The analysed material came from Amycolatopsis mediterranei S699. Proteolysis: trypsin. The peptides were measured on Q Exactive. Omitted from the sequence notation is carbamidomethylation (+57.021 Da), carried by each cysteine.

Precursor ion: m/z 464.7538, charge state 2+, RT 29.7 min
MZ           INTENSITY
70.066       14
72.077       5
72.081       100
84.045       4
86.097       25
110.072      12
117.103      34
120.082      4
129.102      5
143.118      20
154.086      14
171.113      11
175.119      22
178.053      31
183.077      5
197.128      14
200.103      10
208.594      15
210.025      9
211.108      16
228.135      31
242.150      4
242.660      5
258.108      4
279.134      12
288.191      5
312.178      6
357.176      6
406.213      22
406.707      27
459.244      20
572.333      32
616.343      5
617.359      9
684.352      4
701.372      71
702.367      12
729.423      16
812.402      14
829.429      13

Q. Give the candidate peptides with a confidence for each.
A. VQELFHR
Chance of being right: 99%

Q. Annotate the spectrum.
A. 175.119 y1, 312.178 y2, 459.244 y3, 572.333 y4, 701.372 y5, 829.429 y6, 228.135 b2, 357.176 b3, 684.352 y5-NH3, 812.402 y6-NH3, 406.213 y6-H2O(2+), 406.707 y6-NH3(2+), 211.108 b2-NH3, 258.108 internal QE, 72.081 imm. V, 84.045 imm. E-H2O, 86.097 imm. L/I, 110.072 imm. H, 120.082 imm. F